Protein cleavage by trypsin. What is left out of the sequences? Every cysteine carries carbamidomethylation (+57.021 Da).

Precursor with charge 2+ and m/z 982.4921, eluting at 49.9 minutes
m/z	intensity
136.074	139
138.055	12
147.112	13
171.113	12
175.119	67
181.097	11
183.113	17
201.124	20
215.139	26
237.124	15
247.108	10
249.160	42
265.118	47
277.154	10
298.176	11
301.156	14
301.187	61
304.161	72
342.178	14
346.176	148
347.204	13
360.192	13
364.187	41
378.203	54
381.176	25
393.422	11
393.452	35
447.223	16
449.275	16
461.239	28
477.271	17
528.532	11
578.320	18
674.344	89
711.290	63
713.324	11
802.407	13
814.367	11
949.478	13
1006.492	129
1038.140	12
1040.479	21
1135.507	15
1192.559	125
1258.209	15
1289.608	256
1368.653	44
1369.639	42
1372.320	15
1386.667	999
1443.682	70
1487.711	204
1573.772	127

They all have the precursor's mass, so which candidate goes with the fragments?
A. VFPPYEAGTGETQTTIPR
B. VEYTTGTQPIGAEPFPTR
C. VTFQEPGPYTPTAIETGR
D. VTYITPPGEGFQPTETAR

Result: D, VTYITPPGEGFQPTETAR. Matched b and y ions per candidate: 1 for A, 1 for B, 2 for C and 14 for D.

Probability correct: 99%
Explained peaks:
y(13): 1386.667
y(12): 1289.608
y(14): 1487.711
b(3)-18: 346.176
imm Y: 136.074
y(9): 1006.492
y(11): 1192.559
y(6): 674.344
y(1): 175.119
internal-TYI: 378.203
internal-TY: 265.118
y(13)-18: 1368.653
y(13)-17: 1369.639
internal-YI-28: 249.160
b(3): 364.187
internal-IT: 215.139
internal-PPGE: 381.176
b(2): 201.124
b(5): 578.320
b(2)-18: 183.113
b(4): 477.271
a(4): 449.275
internal-TY-28: 237.124
y(7): 802.407
internal-TYI-18: 360.192
y(8): 949.478
y(3): 347.204
internal-TY-18: 247.108
internal-YI: 277.154